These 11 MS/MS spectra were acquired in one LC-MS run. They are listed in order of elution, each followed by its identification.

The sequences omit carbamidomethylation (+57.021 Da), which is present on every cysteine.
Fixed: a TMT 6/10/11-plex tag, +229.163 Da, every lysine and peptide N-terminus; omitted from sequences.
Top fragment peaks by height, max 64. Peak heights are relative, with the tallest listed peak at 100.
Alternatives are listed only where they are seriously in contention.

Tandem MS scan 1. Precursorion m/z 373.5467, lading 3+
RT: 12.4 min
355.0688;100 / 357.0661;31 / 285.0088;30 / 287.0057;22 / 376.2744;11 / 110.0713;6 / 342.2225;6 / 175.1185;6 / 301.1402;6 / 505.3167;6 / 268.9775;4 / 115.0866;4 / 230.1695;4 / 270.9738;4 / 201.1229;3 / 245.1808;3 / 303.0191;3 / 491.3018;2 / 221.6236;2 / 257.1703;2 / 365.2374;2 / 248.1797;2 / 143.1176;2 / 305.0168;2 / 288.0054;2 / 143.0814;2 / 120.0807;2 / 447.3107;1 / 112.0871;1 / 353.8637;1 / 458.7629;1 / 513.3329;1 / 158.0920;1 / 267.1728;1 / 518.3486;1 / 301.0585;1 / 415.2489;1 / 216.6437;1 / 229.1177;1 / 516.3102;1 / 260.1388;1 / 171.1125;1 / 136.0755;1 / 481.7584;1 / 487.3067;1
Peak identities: y1 = 175.1185; b2²⁺ = 267.1728; y1-NH3 = 158.0920; b2-NH3 = 516.3102; imm(R-NH3) = 112.0871; imm(F) = 120.0807; intact tag = 230.1695
Peptide call: FRPDAGAR
Confidence: 0.90

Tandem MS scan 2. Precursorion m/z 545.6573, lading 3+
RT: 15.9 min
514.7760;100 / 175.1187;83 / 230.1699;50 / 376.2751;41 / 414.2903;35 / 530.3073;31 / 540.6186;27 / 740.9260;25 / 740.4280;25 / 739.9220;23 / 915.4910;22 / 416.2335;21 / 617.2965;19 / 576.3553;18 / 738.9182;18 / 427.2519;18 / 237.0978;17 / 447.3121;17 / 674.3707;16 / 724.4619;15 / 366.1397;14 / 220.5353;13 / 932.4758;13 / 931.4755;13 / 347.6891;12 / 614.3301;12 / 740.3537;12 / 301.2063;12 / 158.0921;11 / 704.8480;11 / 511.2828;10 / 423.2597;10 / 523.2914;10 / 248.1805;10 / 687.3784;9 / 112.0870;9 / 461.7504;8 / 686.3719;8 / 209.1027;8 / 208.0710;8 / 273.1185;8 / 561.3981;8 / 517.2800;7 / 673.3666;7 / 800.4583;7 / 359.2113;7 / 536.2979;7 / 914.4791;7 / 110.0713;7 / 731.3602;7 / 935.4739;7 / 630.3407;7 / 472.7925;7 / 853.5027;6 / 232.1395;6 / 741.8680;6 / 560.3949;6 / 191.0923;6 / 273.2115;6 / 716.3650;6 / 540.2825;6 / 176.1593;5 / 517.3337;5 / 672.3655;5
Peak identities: y1 = 376.2751; y3 = 576.3553; b1 = 359.2113; b3²⁺ = 423.2597; b4²⁺ = 472.7925; b5²⁺ = 530.3073; b7²⁺ = 630.3407; y4-H2O = 673.3666; intact tag = 230.1699
Peptide call: EKEVDAEK
Confidence: 0.90

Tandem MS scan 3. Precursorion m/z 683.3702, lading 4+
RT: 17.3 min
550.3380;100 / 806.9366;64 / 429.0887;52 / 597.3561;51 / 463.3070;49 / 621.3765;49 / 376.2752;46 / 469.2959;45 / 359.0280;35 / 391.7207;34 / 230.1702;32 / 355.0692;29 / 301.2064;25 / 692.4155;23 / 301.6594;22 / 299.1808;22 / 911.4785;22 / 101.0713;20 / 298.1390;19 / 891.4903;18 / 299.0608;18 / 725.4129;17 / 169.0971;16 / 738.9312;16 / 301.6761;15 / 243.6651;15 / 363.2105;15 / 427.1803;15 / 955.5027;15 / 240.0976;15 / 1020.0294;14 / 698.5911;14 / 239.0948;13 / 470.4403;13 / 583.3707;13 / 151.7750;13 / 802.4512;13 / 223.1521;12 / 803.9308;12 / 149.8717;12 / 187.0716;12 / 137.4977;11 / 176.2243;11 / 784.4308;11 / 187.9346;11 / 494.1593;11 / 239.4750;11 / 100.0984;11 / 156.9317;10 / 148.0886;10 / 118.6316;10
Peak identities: y1 = 376.2752; y2 = 463.3070; y3 = 550.3380; y4 = 621.3765; y5 = 692.4155; b1 = 301.2064; b3 = 469.2959; b4 = 597.3561; b5 = 725.4129; b7 = 911.4785; b11²⁺ = 806.9366; b14²⁺ = 955.5027; b15²⁺ = 1020.0294; y2-H2O²⁺ = 223.1521; int PA = 169.0971; int GE = 187.0716; int PAE = 298.1390; int PAEE = 427.1803; imm(Q) = 101.0713; intact tag = 230.1702
Peptide call: APAQQGESQEKPAEEAASSK
Confidence: 0.99

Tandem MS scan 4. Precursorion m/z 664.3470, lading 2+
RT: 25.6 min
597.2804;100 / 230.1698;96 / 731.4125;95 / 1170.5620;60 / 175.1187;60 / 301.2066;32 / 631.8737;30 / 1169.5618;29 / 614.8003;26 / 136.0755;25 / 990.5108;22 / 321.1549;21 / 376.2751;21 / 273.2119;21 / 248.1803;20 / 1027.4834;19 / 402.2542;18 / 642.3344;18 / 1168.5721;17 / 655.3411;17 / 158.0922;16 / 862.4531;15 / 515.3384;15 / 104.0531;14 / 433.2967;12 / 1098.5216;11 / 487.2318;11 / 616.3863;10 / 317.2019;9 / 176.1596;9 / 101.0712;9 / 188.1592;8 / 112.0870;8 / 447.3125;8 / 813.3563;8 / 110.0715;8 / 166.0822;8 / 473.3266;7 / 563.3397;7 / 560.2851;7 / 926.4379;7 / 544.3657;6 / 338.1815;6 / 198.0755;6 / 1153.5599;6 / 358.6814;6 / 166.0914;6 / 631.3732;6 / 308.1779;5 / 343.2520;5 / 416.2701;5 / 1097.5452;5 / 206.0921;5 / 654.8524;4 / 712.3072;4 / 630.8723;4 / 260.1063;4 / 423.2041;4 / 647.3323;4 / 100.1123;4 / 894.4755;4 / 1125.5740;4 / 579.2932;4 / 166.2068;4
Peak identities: y1 = 175.1187; y2 = 338.1815; y4 = 597.2804; y5 = 712.3072; y6 = 813.3563; y7 = 926.4379; y8 = 1027.4834; b1 = 301.2066; b2 = 402.2542; b3 = 515.3384; b4 = 616.3863; b5 = 731.4125; b6 = 862.4531; b7 = 990.5108; y1-NH3 = 158.0922; y2-NH3 = 321.1549; a1 = 273.2119; precursor-H2O²⁺ = 655.3411; int MQ = 260.1063; imm(Q) = 101.0712; imm(M) = 104.0531; imm(R-NH3) = 112.0870; imm(Y) = 136.0755; intact tag = 230.1698
Peptide call: ATLTDMQYR
Confidence: 0.99

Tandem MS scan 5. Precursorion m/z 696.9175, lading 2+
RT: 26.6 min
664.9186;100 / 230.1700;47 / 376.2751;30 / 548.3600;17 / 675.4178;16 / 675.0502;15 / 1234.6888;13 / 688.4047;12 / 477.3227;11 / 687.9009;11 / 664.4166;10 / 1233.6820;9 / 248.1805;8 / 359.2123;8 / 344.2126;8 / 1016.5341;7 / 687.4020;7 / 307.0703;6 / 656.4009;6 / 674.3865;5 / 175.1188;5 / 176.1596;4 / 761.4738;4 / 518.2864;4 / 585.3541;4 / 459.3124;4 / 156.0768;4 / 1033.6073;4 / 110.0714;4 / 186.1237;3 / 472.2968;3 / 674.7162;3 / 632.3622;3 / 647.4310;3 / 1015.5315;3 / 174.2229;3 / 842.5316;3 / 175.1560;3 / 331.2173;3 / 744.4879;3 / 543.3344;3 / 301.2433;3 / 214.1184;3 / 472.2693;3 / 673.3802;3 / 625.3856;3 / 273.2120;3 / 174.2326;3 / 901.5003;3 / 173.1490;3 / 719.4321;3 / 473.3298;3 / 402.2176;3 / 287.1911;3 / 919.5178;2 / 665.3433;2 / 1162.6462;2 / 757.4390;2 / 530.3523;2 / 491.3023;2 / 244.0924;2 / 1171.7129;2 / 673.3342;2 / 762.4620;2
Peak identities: y1 = 376.2751; b1 = 344.2126; b2 = 472.2693; b3 = 585.3541; b5 = 757.4390; y2-CH4SO = 459.3124; y4-H2O = 719.4321; precursor-CH4SO²⁺ = 664.9186; precursor-NH3²⁺ = 688.4047; intact tag = 230.1700
Peptide call: NQLATIM[Oxidation]K
Confidence: 0.99

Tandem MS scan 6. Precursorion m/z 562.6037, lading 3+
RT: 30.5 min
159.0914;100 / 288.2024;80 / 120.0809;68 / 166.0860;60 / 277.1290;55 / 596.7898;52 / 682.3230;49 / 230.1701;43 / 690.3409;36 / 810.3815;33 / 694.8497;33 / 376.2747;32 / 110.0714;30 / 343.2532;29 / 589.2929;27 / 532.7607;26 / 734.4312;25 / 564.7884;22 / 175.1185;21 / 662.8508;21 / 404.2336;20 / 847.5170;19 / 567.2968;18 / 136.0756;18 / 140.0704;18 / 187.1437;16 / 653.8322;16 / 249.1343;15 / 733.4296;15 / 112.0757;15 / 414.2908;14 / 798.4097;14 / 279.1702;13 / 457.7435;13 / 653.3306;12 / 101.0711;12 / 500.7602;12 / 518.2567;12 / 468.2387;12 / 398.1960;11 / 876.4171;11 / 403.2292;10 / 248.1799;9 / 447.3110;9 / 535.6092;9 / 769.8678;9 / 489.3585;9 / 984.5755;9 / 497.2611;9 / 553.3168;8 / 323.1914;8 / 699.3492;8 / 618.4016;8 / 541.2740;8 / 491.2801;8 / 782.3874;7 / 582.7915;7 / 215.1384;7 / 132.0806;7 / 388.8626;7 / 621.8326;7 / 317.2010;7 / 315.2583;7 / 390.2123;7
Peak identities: y1 = 175.1185; y2 = 288.2024; y3 = 403.2292; y4 = 518.2567; y5 = 589.2929; y6 = 690.3409; y7 = 876.4171; b1 = 317.2010; b2 = 404.2336; b3 = 567.2968; b4 = 682.3230; b5 = 810.3815; a5 = 782.3874; imm(Q) = 101.0711; imm(Y) = 136.0756; imm(W) = 159.0914; intact tag = 230.1701
Peptide call: SSYDQWTADDLR
Confidence: 0.99

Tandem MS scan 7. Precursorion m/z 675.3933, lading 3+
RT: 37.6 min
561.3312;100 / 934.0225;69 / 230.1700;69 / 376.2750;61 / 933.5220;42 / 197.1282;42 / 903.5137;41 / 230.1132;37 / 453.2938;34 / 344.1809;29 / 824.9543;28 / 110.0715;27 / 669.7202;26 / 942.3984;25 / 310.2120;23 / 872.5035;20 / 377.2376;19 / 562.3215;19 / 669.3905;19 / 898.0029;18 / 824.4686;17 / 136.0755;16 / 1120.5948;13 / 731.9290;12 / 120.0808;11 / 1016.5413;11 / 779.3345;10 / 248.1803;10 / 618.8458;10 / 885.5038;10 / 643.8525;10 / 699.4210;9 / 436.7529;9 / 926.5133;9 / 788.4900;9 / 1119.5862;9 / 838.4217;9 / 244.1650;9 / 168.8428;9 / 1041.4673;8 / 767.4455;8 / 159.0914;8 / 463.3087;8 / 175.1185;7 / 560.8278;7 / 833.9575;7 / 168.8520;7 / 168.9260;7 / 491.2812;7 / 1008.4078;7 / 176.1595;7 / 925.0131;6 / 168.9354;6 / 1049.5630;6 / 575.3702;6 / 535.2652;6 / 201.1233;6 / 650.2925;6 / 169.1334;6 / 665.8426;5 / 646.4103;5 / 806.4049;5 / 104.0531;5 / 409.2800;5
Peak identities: y1 = 376.2750; y4²⁺ = 453.2938; y6²⁺ = 561.3312; y7²⁺ = 618.8458; y9²⁺ = 731.9290; y11²⁺ = 824.4686; b1 = 377.2376; b2 = 491.2812; b3 = 562.3215; b5 = 788.4900; b6 = 903.5137; b8 = 1119.5862; b11²⁺ = 824.9543; b6-H2O = 885.5038; precursor-H2O³⁺ = 669.3905; precursor-NH3³⁺ = 669.7202; imm(F) = 120.0808; intact tag = 230.1700
Peptide call: FNAILDSEGKDK
Confidence: 0.99

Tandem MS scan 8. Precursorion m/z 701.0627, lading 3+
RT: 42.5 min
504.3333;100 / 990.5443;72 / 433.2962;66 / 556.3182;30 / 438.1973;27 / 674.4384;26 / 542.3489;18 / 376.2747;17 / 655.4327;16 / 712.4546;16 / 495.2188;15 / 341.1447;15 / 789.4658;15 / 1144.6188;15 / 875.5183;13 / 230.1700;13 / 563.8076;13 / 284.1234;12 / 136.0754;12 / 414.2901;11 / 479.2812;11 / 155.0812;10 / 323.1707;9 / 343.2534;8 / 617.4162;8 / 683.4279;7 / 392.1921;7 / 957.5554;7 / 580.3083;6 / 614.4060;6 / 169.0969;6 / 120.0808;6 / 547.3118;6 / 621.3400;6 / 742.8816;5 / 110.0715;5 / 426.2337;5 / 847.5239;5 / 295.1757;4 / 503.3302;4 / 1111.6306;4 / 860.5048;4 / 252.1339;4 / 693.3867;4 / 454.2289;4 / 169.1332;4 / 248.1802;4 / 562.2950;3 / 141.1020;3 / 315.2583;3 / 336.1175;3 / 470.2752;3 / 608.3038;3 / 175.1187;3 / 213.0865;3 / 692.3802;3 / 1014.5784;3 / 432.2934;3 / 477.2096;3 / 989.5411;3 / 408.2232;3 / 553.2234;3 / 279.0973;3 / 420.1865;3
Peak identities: y1 = 376.2747; y2 = 433.2962; y3 = 504.3333; y4 = 617.4162; y5 = 674.4384; y6 = 789.4658; y7 = 860.5048; y8 = 957.5554; y8²⁺ = 479.2812; y9 = 1014.5784; y10 = 1111.6306; y10²⁺ = 556.3182; b1 = 343.2534; b2 = 414.2901; b3 = 542.3489; b4 = 655.4327; b5 = 712.4546; b6 = 875.5183; b7 = 990.5443; b9 = 1144.6188; y8-H2O²⁺ = 470.2752; y10-H2O²⁺ = 547.3118; a1 = 315.2583; a6 = 847.5239; int PA-CO = 141.1020; int PG = 155.0812; int PA = 169.0969; int DP = 213.0865; int PGP = 252.1339; int YD = 279.0973; int PAD = 284.1234; int PGPA = 323.1707; int GYD = 336.1175; int GPAD = 341.1447; int PGPAD = 438.1973; int PADGI = 454.2289; int PGPADG = 495.2188; imm(Y) = 136.0754; intact tag = 230.1700
Peptide call: LAQLGYDPGPADGIAGK
Confidence: 0.99

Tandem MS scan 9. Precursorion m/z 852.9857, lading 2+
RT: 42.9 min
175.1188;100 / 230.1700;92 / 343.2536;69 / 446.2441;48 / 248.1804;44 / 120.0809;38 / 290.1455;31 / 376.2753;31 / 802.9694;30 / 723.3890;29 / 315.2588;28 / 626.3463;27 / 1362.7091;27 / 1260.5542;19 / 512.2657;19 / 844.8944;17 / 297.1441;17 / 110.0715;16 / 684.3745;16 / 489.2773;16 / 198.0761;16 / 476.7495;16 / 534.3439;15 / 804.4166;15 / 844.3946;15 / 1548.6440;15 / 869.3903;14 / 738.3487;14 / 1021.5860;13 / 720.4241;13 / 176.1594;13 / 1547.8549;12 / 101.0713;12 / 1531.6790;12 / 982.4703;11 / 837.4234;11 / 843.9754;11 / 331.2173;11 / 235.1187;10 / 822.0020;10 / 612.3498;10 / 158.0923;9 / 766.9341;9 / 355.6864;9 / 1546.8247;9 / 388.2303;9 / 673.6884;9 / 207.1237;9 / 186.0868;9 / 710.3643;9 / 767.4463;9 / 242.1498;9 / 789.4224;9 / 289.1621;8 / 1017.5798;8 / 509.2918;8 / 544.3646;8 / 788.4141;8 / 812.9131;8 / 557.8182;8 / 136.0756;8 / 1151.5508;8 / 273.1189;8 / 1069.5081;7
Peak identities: y1 = 376.2753; y3 = 534.3439; y4 = 720.4241; y7 = 1021.5860; y10 = 1362.7091; b1 = 343.2536; b4 = 684.3745; a1 = 315.2588; precursor-H2O²⁺ = 843.9754; intact tag = 230.1700
Peptide call: LPEDTSIWGTK
Confidence: 0.98

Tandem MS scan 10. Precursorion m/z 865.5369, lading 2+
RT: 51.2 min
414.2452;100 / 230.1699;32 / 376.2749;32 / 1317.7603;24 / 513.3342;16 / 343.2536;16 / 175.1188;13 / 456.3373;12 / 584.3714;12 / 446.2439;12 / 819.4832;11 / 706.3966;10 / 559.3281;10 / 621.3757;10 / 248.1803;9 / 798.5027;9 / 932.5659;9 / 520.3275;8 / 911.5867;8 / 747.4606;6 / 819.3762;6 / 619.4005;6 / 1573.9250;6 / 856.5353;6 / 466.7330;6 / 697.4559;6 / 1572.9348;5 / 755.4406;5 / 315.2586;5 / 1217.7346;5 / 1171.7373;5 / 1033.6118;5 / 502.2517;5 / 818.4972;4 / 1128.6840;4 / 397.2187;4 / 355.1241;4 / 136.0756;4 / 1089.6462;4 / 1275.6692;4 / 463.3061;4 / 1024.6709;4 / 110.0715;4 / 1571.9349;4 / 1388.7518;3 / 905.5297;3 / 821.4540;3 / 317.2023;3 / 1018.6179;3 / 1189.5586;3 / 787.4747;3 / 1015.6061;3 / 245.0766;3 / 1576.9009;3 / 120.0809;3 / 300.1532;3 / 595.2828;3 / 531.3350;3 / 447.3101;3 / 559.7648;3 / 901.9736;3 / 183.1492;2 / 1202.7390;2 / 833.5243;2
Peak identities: y1 = 376.2749; y2 = 513.3342; y3 = 584.3714; y4 = 697.4559; y5 = 798.5027; y6 = 911.5867; y7 = 1024.6709; y8 = 1171.7373; b1 = 317.2023; b2 = 446.2439; b3 = 559.3281; b4 = 706.3966; b5 = 819.4832; b6 = 932.5659; b7 = 1033.6118; b9 = 1217.7346; b7-H2O = 1015.6061; b8-H2O = 1128.6840; a3 = 531.3350; precursor-H2O²⁺ = 856.5353; imm(H) = 110.0715; imm(F) = 120.0809; intact tag = 230.1699
Peptide call: SEIFLLTLAHK
Confidence: 0.99
Likely co-fragmented peptide: LLYQASLALDPAAR, charge 2, m/z 866.01; its peaks: y1 = 175.1188; y4 = 414.2452; b2 = 456.3373; b3 = 619.4005; b4 = 747.4606; b5 = 818.4972; b6 = 905.5297; b7 = 1018.6179; b8 = 1089.6462; b9 = 1202.7390; y12 = 1275.6692; b10 = 1317.7603; y13 = 1388.7518

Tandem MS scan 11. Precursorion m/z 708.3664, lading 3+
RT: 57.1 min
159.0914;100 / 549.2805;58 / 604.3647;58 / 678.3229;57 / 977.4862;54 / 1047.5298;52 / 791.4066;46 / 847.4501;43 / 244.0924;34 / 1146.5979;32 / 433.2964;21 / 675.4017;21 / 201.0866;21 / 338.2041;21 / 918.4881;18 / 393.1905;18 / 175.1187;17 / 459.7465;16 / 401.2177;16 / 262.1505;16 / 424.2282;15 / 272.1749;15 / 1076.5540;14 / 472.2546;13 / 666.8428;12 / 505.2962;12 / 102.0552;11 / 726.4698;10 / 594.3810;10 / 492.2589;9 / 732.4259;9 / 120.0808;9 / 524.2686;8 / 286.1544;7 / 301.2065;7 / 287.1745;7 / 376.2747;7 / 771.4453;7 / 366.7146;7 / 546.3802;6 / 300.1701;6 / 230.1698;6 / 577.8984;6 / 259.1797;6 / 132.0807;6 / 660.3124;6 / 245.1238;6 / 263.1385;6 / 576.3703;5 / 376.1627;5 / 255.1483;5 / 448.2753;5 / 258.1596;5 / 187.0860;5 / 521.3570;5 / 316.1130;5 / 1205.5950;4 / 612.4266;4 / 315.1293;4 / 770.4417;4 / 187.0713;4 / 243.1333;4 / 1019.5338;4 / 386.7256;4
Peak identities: y1 = 175.1187; y2 = 262.1505; y3 = 393.1905; y4 = 492.2589; y5 = 549.2805; y6 = 678.3229; y7 = 791.4066; y8 = 977.4862; y9 = 1076.5540; y10 = 1205.5950; b1 = 301.2065; b2 = 448.2753; b3 = 505.2962; b4 = 604.3647; b5 = 675.4017; b6 = 732.4259; b7 = 847.4501; b8 = 918.4881; b9 = 1047.5298; b10 = 1146.5979; y2-NH3 = 245.1238; y3-NH3 = 376.1627; y6-H2O = 660.3124; a4 = 576.3703; a9 = 1019.5338; int DA = 187.0713; int AE = 201.0866; int LE = 243.1333; int AGD = 244.0924; int VW-CO = 258.1596; int WL-CO = 272.1749; int VW = 286.1544; int WL = 300.1701; int AGDA = 315.1293; int DAE = 316.1130; imm(E) = 102.0552; imm(F) = 120.0808; imm(W) = 159.0914; intact tag = 230.1698
Peptide call: AFGVAGDAEVWLEGVMSR
Confidence: 0.99

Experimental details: The biological material was derived from Oceanidesulfovibrio marinus. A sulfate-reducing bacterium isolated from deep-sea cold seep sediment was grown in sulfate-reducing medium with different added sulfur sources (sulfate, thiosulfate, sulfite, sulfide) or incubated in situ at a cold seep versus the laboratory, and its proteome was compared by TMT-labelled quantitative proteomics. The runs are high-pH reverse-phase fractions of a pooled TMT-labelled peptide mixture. Conditions of this sample: run type: fraction series; strain: CS1; material: cells. Protease for the digest: trypsin. Spectra were recorded on Q Exactive Plus using HCD fragmentation.